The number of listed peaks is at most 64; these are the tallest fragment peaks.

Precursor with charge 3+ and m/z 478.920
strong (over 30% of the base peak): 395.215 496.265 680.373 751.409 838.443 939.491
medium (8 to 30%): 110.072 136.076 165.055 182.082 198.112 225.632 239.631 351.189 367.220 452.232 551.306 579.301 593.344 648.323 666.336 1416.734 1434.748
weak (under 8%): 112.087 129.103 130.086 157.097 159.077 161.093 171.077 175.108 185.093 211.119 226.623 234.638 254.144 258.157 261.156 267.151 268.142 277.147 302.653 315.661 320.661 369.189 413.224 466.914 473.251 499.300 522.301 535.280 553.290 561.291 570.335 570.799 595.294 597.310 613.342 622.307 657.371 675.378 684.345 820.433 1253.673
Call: RTHTTSASARALY 99%
Modifications: none | Share of listed intensity explained: 74% | Cleavages seen: 11 of 12 | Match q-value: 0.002 | Residues the ladder does not order: R1-T2
Annotation:
110.072 → imm. H
112.087 → imm. R-17
136.076 → imm. Y
159.077 → internal-SA
182.082 → y1
198.112 → b3(2+)
239.631 → b4-18(2+)
258.157 → b2
367.220 → a3
369.189 → b7-18(2+)
395.215 → b3
473.251 → precursor-17(3+)
496.265 → b4
522.301 → y4
535.280 → b10(2+)
570.799 → b11(2+)
579.301 → b5-18
593.344 → y5
597.310 → b5
666.336 → b6-18
680.373 → y6
684.345 → b6
751.409 → y7
820.433 → y8-18
838.443 → y8
939.491 → y9
1253.673 → b12
1434.748 → precursor

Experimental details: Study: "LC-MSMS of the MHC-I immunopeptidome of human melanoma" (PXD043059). This one is from Homo sapiens. Data were acquired on peptides that had not been treated with a protease. Spectra from orbitrap.